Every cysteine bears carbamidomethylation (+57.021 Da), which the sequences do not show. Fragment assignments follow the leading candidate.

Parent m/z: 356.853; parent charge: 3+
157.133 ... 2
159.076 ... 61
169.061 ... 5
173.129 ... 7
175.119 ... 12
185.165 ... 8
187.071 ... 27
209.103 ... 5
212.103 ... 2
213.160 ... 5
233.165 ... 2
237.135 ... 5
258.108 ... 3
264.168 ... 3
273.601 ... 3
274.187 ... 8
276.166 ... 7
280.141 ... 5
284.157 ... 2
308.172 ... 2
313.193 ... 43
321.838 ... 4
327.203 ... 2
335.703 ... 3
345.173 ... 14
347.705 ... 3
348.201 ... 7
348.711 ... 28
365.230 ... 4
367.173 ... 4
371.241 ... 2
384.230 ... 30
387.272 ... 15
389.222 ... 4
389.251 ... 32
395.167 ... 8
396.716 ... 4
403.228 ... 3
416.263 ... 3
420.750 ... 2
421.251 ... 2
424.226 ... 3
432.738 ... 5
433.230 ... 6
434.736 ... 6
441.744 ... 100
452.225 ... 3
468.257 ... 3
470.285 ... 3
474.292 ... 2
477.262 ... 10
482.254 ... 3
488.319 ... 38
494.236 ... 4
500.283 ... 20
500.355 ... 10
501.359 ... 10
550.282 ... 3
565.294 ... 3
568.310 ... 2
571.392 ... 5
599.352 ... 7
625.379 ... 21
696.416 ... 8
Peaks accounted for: y8++ = 441.744, a2+ = 159.076, y5++ = 313.193, y4+ = 488.319, y3+ = 389.251, y7++ = 384.230, y6++ = 348.711, b2+ = 187.071, y5+ = 625.379, y1+ = 175.119, y9++ = 477.262, internal-DAAH = 395.167, internal-VL-CO = 185.165, y6+ = 696.416, y2+ = 276.166, y8-NH3++ = 433.230, y8-H2O++ = 432.738, internal-VL = 213.160, internal-AH = 209.103, b2-H2O+ = 169.061, internal-HV = 237.135, internal-AAH = 280.141, internal-ADA = 258.108, y9-H2O++ = 468.257, internal-AHV = 308.172, y3-H2O+ = 371.241
Candidate peptides:
- DADAAHVLTR - 0.99
Modifications: none
Molecular formula: C44H73N15O16
Share of listed intensity explained: 72%
Cleavages seen: 9 of 9
Measured neutral mass: 1067.537 Da
Order taken from the database: none
Likely also present: KVHMAIIVR, charge 3, m/z 356.22; its peaks: y2+ = 274.187, b3+ = 365.230, y3+ = 387.272, y4+ = 500.355, y5+ = 571.392

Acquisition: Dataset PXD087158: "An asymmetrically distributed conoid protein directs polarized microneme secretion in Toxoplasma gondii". The sample derives from Toxoplasma gondii ME49. Conditions of this sample: extract: streptavidin enrichment of biotinylated proteins, in-gel tryptic digest. The peptides come from proteins digested with trypsin.